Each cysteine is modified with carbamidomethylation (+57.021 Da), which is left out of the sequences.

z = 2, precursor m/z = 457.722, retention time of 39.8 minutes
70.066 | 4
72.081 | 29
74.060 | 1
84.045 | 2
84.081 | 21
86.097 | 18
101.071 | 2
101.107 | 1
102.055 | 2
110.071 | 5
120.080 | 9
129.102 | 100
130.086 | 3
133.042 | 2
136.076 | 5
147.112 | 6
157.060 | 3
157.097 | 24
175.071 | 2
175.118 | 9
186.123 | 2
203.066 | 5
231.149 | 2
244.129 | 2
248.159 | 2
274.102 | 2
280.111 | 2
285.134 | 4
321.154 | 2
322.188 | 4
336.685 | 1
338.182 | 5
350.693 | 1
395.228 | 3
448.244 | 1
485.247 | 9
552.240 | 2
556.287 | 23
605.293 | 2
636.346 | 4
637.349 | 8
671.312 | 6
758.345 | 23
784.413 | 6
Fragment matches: y1 at 175.118 | y2 at 338.182 | y3 at 485.247 | y4 at 556.287 | y5 at 671.312 | y6 at 758.345 | b2 at 157.097 | b3 at 244.129 | y2-17 at 321.154 | a2 at 129.102 | internal SD-28 at 175.071 | internal SD at 203.066 | internal SDA at 274.102 | imm V at 72.081 | imm F at 120.080 | imm Y at 136.076
Match: GVSDAFYR
Match confidence: 99%
PTMs: none | Molecular formula: C41H59N11O13 | Matched intensity: 69% | Backbone bonds with an ion: 6 of 7 | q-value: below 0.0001 | Organism: Nasonia vitripennis | Precursor neutral mass: 913.429 Da

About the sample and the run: Sample origin: Nasonia vitripennis. Digestion protease: trypsin. Source instrument: Q Exactive HF.